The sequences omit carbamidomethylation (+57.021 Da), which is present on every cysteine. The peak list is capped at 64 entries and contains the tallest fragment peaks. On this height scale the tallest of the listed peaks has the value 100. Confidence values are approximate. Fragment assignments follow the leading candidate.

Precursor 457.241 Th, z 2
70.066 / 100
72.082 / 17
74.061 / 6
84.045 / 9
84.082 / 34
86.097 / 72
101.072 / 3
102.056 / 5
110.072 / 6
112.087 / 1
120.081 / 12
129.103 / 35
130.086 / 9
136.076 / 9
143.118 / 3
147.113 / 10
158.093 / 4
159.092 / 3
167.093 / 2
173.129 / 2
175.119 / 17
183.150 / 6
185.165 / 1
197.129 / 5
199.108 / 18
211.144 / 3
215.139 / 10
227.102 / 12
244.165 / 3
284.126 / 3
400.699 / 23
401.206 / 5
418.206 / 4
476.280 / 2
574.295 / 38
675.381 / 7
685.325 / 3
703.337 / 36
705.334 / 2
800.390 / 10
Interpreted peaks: imm. P (70.07) | imm. L/I (86.10) | y5 (574.30) | y6 (703.34) | y7++ (400.70) | internal PE-CO (199.11) | imm. V (72.08) | y1 (175.12) | internal PE (227.10) | y7 (800.39) | imm. E-H2O (84.05) | a2 (183.15) | imm. E (102.06) | y3 (418.21) | y1-NH3 (158.09) | y6-H2O (685.33) | internal PEG (284.13) | b2 (211.14) | imm. R-NH3 (112.09)
Best hit: LPEGVNER
P(correct): 99%
Modified residues: none; Chemical formula: C38H64N12O14; Theoretical neutral mass: 912.4665 Da; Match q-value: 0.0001

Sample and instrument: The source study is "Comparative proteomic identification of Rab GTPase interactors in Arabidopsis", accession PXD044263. Sample from Arabidopsis thaliana. The digesting enzyme was trypsin. The mass spectrometer used for acquisition was Q Exactive.